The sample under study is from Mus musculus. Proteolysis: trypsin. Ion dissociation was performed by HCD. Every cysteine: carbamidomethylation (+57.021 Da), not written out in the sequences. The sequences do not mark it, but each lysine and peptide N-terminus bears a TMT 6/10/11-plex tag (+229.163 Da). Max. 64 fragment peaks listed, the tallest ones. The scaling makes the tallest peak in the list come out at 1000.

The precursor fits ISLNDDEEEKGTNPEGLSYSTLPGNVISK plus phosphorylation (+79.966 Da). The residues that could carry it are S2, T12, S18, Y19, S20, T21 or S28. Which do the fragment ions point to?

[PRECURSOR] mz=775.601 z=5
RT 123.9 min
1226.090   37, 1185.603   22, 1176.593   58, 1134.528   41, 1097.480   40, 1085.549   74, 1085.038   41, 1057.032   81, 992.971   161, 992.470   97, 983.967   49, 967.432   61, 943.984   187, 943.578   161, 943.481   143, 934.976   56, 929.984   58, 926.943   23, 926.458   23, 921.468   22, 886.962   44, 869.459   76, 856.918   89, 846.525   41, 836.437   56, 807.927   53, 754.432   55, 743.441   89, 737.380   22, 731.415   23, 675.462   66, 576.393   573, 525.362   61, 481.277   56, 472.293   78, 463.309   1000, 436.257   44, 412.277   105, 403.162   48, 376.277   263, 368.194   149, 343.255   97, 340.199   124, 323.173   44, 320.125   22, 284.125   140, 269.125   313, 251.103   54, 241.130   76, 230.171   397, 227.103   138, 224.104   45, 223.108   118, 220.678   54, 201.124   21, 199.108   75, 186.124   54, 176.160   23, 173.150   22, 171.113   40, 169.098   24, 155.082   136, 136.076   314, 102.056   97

S2 is the site: IS(+79.97)LNDDEEEKGTNPEGLSYSTLPGNVISK. Localization to S2 is in line with b4 at 737.380 and b6 at 967.432; localization to T12 is not. ion(s): b4 at 737.380, b6 at 967.432 and b13++ at 992.470 | fits: S2 | does not fit: S18. Fits S2, not Y19: b4 at 737.380, b6 at 967.432 and b13++ at 992.470.

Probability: 0.99
Fragment annotation: 102.056 -> imm(E), 136.076 -> imm(Y), 155.082 -> internal PG, 171.113 -> internal GL, 199.108 -> internal PE-CO, 201.124 -> internal LS, 223.108 -> internal SY-CO, 227.103 -> internal PE, 230.171 -> cleaved tag, 251.103 -> internal SY, 269.125 -> internal PGN, 284.125 -> internal PEG, 343.255 -> b1, 368.194 -> internal PGNV, 376.277 -> y1, 412.277 -> b2-H3PO4, 463.309 -> y2, 472.293 -> y7++, 481.277 -> internal PGNVI, 525.362 -> b3-H3PO4, 576.393 -> y3, 675.462 -> y4, 737.380 -> b4, 754.432 -> b5-H3PO4, 846.525 -> y6, 869.459 -> b6-H3PO4, 926.943 -> b12-NH3++, 943.481 -> b13-H3PO4++, 943.578 -> y7, 943.984 -> b13-H3PO4++ isotope, 967.432 -> b6, 983.967 -> b13-NH3++, 992.470 -> b13++, 992.971 -> b13++ isotope, 1085.038 -> b16-H3PO4++, 1085.549 -> b16-H3PO4++ isotope